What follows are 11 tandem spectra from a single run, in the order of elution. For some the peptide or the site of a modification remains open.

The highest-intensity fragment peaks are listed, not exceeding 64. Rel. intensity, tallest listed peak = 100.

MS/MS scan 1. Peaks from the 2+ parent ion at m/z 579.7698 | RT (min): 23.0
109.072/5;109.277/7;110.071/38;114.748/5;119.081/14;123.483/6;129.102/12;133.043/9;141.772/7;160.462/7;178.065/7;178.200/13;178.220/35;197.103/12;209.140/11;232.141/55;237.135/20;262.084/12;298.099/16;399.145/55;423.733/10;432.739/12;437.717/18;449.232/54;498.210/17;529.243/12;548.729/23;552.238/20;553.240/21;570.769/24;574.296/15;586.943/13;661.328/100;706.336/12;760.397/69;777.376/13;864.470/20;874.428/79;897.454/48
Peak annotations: 232.141: y2 +GR; 574.296: y5 +NLN(deam); 661.328: y6 +S; 760.397: y7 +V; 897.454: y8 +H; 449.232: y8^2; 529.243: y9^2 +C(cam); 262.084: b2 +TC(cam); 399.145: b3 +H; 498.210: b4 +V; 570.769: p-H2O^2; 209.140: int HV-CO; 237.135: int HV; 298.099: int C(cam)H; 110.071: imm(H); 133.043: imm(C(cam))
Proposed peptides:
1. TC(cam)HVSNLN(deam)GR [0.98]
Calculated monoisotopic mass: 1157.5248 Da
Cleavages seen: 6 of 9
Residues whose order the peaks leave open: N6-N8, G9-R10

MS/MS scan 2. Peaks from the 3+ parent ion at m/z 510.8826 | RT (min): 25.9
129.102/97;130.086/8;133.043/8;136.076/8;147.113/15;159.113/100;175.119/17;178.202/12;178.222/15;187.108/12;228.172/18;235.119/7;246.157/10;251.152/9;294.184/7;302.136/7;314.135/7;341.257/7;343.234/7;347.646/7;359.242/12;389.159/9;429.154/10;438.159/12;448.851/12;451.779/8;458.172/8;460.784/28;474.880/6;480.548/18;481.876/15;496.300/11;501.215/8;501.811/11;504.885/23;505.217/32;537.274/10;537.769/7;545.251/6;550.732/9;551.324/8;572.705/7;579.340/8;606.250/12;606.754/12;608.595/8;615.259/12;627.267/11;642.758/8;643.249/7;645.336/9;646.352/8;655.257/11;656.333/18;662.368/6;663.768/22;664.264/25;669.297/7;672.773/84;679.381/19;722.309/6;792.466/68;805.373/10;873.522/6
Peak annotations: 175.119: y1 +R; 246.157: y2 +A; 359.242: y3 +L; 496.300: y4 +H; 656.333: y5 +C(cam); 550.732: y8^2 +YKD(ca); 615.259: y9^2 +E; 672.773: y10^2 +D; 448.851: y10^3; 722.309: y11^2 +V; 481.876: y11^3; 187.108: b2 +SV; 302.136: b3 +D; 438.159: b7^2; 643.249: b10^2 +C(cam)HL; 606.250: y9-H2O^2; 663.768: y10-H2O^2; 664.264: y10-NH3^2; 429.154: b7-H2O^2; 159.113: a2; 504.885: p-H2O^3; 251.152: int HL; 133.043: imm(C(cam)); 136.076: imm(Y); 505.217: p-H2O^3+i; 606.754: y9-H2O^2+i
Proposed peptides:
1. SVDEYKDC(cam)HLAR plus a calcium ion in place of two protons (+37.947 Da), site not determined [0.90]

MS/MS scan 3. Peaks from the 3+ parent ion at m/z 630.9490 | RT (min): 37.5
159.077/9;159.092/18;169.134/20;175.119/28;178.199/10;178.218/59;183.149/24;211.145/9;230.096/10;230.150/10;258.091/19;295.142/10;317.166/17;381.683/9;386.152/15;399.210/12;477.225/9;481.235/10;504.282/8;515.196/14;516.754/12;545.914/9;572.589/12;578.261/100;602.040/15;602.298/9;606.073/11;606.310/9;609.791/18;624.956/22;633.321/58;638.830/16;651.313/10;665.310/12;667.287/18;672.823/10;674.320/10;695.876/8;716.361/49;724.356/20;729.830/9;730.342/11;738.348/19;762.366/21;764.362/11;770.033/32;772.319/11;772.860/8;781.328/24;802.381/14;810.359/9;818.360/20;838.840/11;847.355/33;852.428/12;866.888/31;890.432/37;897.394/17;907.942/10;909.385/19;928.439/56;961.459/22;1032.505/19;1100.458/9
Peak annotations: 175.119: y1 +R; 399.210: y3 +SH; 633.321: y5 +PH; 317.166: y5^2; 762.366: y6 +E; 381.683: y6^2; 890.432: y7 +Q; 961.459: y8 +A; 481.235: y8^2; 1032.505: y9 +A; 516.754: y9^2; 609.791: y10^2 +W; 674.320: y11^2 +E; 738.348: y12^2 +Q; 818.360: y13^2 +C(cam); 866.888: y14^2 +P; 578.261: y14^3; 159.077: b2 +GT; 665.310: y11-H2O^2; 729.830: y12-NH3^2; 781.328: b14-H2O^2; 624.956: p-H2O^3; 386.152: int PC(cam)Q; 515.196: int PC(cam)QE; 159.092: imm(W)
Proposed peptides:
1. GTPC(cam)QEWAAQEPHSHR [0.99]
Calculated monoisotopic mass: 1889.8227 Da
Cleavages seen: 12 of 15
Residues whose order the peaks leave open: G1-T2, P12-H13, S14-H15

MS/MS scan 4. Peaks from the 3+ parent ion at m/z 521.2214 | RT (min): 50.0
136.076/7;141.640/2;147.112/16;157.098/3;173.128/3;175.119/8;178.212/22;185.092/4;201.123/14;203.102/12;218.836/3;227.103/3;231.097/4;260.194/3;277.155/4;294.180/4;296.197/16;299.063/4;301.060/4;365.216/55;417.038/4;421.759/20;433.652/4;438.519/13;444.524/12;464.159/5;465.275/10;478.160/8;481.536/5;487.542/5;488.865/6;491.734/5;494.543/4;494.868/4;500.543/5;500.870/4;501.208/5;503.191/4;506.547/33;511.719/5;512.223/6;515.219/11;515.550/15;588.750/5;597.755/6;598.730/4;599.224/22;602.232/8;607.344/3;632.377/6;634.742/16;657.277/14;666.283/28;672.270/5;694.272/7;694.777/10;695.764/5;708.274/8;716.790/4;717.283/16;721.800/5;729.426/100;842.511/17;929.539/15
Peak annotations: 147.112: y1 +K; 294.180: y2 +F; 365.216: y3 +A; 607.344: y5 +IE; 597.755: y9^2; 666.283: y10^2 +H; 444.524: y10^3; 487.542: y11^3 +E; 231.097: b2 +TE; 478.160: b7^2; 599.224: b9^2 +IE; 634.742: b10^2 +A; 708.274: b11^2 +F; 277.155: y2-NH3; 588.750: y9-H2O^2; 657.277: y10-H2O^2; 721.800: y11-H2O^2; 203.102: a2; 515.219: p-H2O^3; 515.550: p-NH3^3; 136.076: imm(Y)
Proposed peptides:
1. TEHYEEQIEAFK and a calcium ion in place of two protons (+37.947 Da), position not fixed by the fragments [0.90]

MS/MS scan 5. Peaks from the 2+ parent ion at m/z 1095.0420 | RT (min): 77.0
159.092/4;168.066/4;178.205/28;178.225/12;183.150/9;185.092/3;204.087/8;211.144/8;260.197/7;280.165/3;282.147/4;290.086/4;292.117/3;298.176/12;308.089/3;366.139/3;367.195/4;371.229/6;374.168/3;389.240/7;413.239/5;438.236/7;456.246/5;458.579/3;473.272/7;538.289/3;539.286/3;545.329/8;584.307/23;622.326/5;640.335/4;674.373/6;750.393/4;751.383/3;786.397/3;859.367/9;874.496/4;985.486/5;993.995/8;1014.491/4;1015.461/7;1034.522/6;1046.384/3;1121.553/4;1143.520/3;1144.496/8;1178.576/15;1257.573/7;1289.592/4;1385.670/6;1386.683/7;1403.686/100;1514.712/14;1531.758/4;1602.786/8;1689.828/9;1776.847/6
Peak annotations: 260.197: y2 +IK; 389.240: y3 +E; 545.329: y5 +GV; 674.373: y6 +E; 874.496: y8 +SL; 1034.522: y9 +C(cam); 1121.553: y10 +S; 1178.576: y11 +G; 1403.686: y13 +PQ; 1531.758: y14 +Q; 1602.786: y15 +A; 1689.828: y16 +S; 1776.847: y17 +S; 993.995: y19^2 +PL; 413.239: b4; 786.397: b8; 371.229: y3-H2O; 1385.670: y13-H2O; 1514.712: y14-NH3; 985.486: y19-NH3^2; 185.092: b2-H2O; 282.147: b3-H2O; 640.335: b7-H2O; 183.150: int PL-CO; 211.144: int PL; 280.165: int PLS-H2O; 298.176: int PLS; 374.168: int SSAQ; 456.246: int PLSSA; 584.307: int PLSSAQ; 1386.683: y13-H2O+i
Proposed peptides:
1. TTPLSSAQPQGSC(cam)SLEGVEIK [0.99]
Calculated monoisotopic mass: 2188.0682 Da
Cleavages seen: 14 of 20
Residues whose order the peaks leave open: P3-L4, P9-Q10, S14-L15, G17-V18, I20-K21

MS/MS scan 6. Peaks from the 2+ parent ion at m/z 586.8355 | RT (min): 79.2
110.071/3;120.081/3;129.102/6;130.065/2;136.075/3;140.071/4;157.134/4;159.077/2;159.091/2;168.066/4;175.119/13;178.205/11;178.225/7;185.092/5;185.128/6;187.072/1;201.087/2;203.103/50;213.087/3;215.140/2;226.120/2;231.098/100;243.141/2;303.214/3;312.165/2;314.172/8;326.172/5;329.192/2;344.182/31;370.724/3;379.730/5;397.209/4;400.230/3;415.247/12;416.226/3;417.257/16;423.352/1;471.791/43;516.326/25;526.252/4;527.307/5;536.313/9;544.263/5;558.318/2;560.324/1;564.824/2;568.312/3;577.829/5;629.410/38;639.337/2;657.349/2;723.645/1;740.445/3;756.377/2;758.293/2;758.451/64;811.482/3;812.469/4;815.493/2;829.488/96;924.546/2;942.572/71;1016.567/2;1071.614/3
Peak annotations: 175.119: y1 +R; 303.214: y2 +K; 417.257: y3 +N; 516.326: y4 +V; 629.410: y5 +L; 758.451: y6 +E; 379.730: y6^2; 829.488: y7 +A; 415.247: y7^2; 942.572: y8 +L; 471.791: y8^2; 1071.614: y9 +E; 536.313: y9^2; 231.098: b2 +TE; 344.182: b3 +L; 544.263: b5 +AE; 657.349: b6 +L; 400.230: y3-NH3; 740.445: y6-H2O; 370.724: y6-H2O^2; 811.482: y7-H2O; 812.469: y7-NH3; 527.307: y9-H2O^2; 213.087: b2-H2O; 326.172: b3-H2O; 397.209: b4-H2O; 526.252: b5-H2O; 639.337: b6-H2O; 203.103: a2; 577.829: p-H2O^2; 157.134: int LA-CO; 185.128: int LA; 201.087: int AE; 314.172: int ELA
Proposed peptides:
1. TELAELVNKR [0.99]
Calculated monoisotopic mass: 1171.6561 Da
Cleavages seen: 9 of 9
Residues whose order the peaks leave open: none

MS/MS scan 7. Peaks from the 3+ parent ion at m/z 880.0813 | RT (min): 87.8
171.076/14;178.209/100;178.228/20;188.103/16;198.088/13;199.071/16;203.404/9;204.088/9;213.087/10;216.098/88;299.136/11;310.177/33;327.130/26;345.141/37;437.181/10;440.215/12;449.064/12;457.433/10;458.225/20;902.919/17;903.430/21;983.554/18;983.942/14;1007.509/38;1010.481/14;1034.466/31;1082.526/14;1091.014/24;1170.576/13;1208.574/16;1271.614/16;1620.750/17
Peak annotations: 310.177: y2 +YK; 1007.509: y9; 1170.576: y10 +Y; 1271.614: y11 +T; 1620.750: y14 +PDH; 983.942: y17^2 +GSW(ox); 1034.466: y18^2 +T; 1091.014: y19^2 +L; 216.098: b2 +NT; 345.141: b3 +E; 458.225: b4 +I; 902.919: y15-H2O^2; 198.088: b2-H2O; 199.071: b2-NH3; 327.130: b3-H2O; 440.215: b4-H2O; 188.103: a2; 213.087: int PD
Proposed peptides:
1. NTEILTGSW(ox)PDHTYPEGTEAIYK [0.35]
2. none of these [0.65]

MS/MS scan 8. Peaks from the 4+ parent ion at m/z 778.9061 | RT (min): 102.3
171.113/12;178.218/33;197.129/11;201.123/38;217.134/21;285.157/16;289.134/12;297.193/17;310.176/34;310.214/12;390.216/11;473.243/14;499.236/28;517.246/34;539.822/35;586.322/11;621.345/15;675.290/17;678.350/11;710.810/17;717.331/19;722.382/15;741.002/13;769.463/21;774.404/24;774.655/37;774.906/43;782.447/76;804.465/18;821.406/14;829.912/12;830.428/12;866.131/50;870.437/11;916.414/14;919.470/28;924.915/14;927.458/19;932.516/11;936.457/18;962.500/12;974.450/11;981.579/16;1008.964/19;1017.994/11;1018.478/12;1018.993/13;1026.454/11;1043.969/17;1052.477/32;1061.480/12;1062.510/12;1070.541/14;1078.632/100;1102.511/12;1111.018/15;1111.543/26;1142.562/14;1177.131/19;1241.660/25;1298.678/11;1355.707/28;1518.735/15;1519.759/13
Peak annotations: 310.176: y2 +YK; 473.243: y3 +Y; 586.322: y4 +L; 782.447: y6 +PV; 981.579: y8 +AK; 1078.632: y9 +P; 539.822: y9^2; 621.345: y10^2 +Y; 1298.678: y22^2; 866.131: y22^3; 919.470: y23^3 +C(cam); 517.246: b4; 829.912: b14^2; 936.457: b16^2 +VN; 1017.994: b17^2 +Y; 285.157: y4-NH3^2; 1241.660: y21-NH3^2; 499.236: b4-H2O; 821.406: b14-NH3^2; 870.437: b15-H2O^2; 927.458: b16-H2O^2; 201.123: a2; 774.404: p-H2O^4; 774.655: p-NH3^4; 197.129: int PV; 289.134: int KC(cam); 297.193: int PAK; 310.214: int PVL; 774.906: p-NH3^4+i
Proposed peptides:
1. EVKC(cam)PFPLRPDN(deam)GFVNYPAKPVLYYK [0.70]
2. none of these [0.30]

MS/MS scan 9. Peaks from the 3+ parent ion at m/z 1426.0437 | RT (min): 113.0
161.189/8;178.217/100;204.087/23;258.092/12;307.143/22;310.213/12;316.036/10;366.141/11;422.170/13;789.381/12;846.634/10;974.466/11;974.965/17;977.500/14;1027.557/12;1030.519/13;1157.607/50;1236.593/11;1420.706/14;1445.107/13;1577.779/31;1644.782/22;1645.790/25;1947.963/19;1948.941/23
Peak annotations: 307.143: y2 +C(cam)K; 422.170: y3 +D; 1577.779: y13; 789.381: y13^2; 1947.963: y16 +PC(cam)I; 974.466: y16^2; 1157.607: b11; 1644.782: b15; 977.500: b18^2 +PLV; 310.213: int PLV; 974.965: y16^2+i; 1645.790: b15+i
Proposed peptides:
1. SVLRPSQFGGQPC(cam)TEPLVVFQPC(cam)IPSKLC(cam)KIEEADC(cam)K isolated at M+1 [0.60]
2. none of these [0.40]

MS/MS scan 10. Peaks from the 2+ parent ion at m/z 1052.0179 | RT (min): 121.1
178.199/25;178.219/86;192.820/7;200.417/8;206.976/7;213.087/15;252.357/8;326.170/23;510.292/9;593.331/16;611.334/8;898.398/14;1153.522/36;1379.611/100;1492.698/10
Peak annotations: 898.398: y8; 1153.522: y11 +PAS; 1379.611: y13 +PE; 1492.698: y14 +L; 213.087: b2 +PD; 326.170: b3 +I; 510.292: b5 +LA; 611.334: b6 +T; 593.331: b6-H2O
Proposed peptides:
1. PDILATLPEPASPGHQSC(cam)GR [0.90]
Calculated monoisotopic mass: 2102.0215 Da
Cleavages seen: 7 of 19
Residues whose order the peaks leave open: P1-D2, L4-A5, P8-E9, P10-S12, P13-R20

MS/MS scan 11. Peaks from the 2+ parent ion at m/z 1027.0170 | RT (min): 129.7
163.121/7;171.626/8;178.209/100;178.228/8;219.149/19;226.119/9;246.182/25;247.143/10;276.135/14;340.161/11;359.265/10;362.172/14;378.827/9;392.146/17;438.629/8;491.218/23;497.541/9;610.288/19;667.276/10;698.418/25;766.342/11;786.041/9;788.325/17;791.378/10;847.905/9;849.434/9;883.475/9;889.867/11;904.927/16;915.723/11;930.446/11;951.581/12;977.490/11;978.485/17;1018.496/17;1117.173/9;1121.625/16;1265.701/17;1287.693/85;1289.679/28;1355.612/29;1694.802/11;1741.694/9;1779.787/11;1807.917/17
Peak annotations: 246.182: y2 +VK; 359.265: y3 +L; 698.418: y6 +PQN; 849.434: y7 +E(na); 978.485: y8 +E; 1287.693: y11 +PLV; 977.490: y16^2; 247.143: b2 +VF; 362.172: b3 +D; 491.218: b4 +E; 766.342: b6 +FQ; 1355.612: b11; 219.149: a2; 1018.496: p-NH3^2; 340.161: int PQN; 392.146: int FDE
Proposed peptides:
1. VFDEFQPLVEEPQNLVK + a sodium ion in place of a proton (+21.982 Da) (site open) [0.90]

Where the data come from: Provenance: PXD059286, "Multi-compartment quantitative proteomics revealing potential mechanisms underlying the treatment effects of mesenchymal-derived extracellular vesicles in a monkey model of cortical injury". Origin (species): Macaca mulatta. Aged female rhesus monkeys received a cortical injury to the hand area of primary motor cortex and were given intravenous vehicle (PBS) or mesenchymal stromal cell-derived extracellular vesicles; brain tissue, CSF and plasma proteomes were profiled over time. These runs are depleted plasma collected 14 days after injury, before the second infusion, from six monkeys. Experimental condition: material: depleted plasma; health: cortical injury of primary motor cortex; time: 14 days after injury (before second infusion). Proteolysis: trypsin. MS instrument: Orbitrap Fusion Lumos | fragmentation: HCD.